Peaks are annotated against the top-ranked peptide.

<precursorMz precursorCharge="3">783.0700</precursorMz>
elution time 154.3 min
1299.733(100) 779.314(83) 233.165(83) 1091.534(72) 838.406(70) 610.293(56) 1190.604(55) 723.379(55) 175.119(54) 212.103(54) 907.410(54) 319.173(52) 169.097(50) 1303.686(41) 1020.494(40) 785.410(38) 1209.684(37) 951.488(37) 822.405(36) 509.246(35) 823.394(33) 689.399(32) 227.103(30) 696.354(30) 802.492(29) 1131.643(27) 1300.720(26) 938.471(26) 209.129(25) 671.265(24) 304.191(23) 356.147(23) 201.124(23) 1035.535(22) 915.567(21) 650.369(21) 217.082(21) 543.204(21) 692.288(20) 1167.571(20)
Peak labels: 175.119 y1 | 233.165 a2 | 319.173 y3 | 543.204 PNTDD internal | 671.265 PNTDDQ internal | 692.288 y6 | 779.314 y7 | 907.410 y8 | 938.471 y17++ | 1020.494 y9 | 1091.534 y10 | 1190.604 y11 | 1303.686 y12
Peptide: FIPNTDDQIIVALKSEEDSGR
Certainty: high, 90%
Other contenders: none in contention
Mods: none; Precursor error: +7.6 ppm; Explained intensity: 39%; Bonds covered: 10 of 20; Taxon: Homo sapiens

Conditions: The sample analysed here came from Homo sapiens. Recorded for this sample: material: colon mucosa biopsy (sigmoid); clinical group: ulcerative colitis (non-inflamed tissue); method: nanoLC C18, Q Exactive Plus, positive DDA, label-free. Enzymatic digestion was performed using trypsin. Precursors were fragmented using HCD.